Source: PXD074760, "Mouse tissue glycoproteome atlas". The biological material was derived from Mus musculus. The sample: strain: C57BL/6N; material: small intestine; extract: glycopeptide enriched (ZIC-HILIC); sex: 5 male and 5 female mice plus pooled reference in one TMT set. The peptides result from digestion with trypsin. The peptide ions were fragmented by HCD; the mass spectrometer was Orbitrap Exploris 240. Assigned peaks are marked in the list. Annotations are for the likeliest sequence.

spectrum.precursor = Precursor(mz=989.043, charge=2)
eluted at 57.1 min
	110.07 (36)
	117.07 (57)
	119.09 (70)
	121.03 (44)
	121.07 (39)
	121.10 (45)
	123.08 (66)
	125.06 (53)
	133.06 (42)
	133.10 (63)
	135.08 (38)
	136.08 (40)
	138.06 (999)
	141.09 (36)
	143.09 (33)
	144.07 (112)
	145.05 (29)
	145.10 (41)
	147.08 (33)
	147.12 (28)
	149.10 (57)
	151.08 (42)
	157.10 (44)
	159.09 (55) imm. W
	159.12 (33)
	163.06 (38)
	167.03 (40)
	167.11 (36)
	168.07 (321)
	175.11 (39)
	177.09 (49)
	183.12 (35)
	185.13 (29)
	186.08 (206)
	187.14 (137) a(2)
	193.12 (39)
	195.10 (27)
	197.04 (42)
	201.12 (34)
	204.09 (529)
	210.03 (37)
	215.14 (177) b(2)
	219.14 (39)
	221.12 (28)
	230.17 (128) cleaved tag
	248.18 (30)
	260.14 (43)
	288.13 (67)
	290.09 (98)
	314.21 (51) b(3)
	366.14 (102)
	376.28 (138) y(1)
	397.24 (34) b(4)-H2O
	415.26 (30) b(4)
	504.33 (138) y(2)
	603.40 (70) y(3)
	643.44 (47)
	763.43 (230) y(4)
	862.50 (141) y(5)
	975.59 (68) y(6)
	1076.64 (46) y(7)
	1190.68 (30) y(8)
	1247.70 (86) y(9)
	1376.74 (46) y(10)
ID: TLVTWEGNTLVC(cam)VQK(tmt) (high, 99%)
Mods: carbamidomethylation on C12 and a TMT 6/10/11-plex tag on K15
Matched intensity: 28%
Bonds covered: 13 of 14
Protein's organism: Mus musculus
Order not shown by the fragments: T1-L2